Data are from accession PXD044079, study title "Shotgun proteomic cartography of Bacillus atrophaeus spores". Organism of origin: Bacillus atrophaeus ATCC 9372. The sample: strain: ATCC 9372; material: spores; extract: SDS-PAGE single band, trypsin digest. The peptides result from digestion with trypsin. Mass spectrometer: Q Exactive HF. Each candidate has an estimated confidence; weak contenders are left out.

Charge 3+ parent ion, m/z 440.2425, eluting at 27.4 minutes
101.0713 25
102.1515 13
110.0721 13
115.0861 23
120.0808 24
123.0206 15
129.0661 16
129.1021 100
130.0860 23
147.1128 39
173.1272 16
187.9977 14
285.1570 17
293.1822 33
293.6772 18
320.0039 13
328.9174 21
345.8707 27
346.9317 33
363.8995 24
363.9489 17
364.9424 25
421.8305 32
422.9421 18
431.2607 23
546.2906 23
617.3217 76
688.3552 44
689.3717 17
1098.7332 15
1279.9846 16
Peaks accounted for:
147.1128: y1
431.2607: y4
546.2906: y5
617.3217: y6
688.3552: y7
129.1021: y1-18
130.0860: y1-17
101.0713: a1
285.1570: int QGV
120.0808: imm F
Best match: QFKQVAADQGVK
Estimated confidence: probable, 90%
Alternative assignments: -
Mods: none; Precursor mass error: +1.2 ppm; Intensity explained: 48%; Protein: Dihydrolipoamide acetyltransferase component of pyruvate dehydrogenase complex (BATR1942_05070, A0ABM5LW19); Neutral mass: 1317.706 Da